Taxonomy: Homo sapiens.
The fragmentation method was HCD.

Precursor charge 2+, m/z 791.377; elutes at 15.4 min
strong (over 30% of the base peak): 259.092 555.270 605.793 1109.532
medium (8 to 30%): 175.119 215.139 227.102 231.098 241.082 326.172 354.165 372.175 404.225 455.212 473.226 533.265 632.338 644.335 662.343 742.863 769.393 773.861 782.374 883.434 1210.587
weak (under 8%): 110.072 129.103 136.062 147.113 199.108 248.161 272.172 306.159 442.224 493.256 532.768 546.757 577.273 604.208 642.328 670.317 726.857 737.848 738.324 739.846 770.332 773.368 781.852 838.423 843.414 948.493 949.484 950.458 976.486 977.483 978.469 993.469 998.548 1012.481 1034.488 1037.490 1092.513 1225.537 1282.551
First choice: EEITPENHVEGTAR
Chance of being right: 99%
Other contenders: none close
Formula: C65H104N20O26
Theoretical neutral mass: 1580.7431 Da
Backbone bonds with an ion: 11 of 13
Protein match: Zinc fingers and homeoboxes protein 2 (ZHX2, Q9Y6X8)
Location: 204-217
Residues whose order the peaks leave open: G11-A13
Peak identities: 110.072: imm(H) | 175.119: y1 | 199.108: internal-TP | 215.139: internal-IT | 227.102: internal-PE | 231.098: a2 | 241.082: b2-18 | 259.092: b2 | 354.165: b3-18 | 372.175: b3 | 404.225: y4 | 442.224: y8^2+ | 455.212: b4-18 | 473.226: b4 | 533.265: y5 | 546.757: y10-17^2+ | 555.270: y10^2+ | 577.273: internal-PENHV | 605.793: y11^2+ | 632.338: y6 | 662.343: y12^2+ | 726.857: y13^2+ | 769.393: y7 | 782.374: precursor-18^2+ | 883.434: y8 | 1012.481: y9 | 1092.513: y10-17 | 1109.532: y10 | 1210.587: y11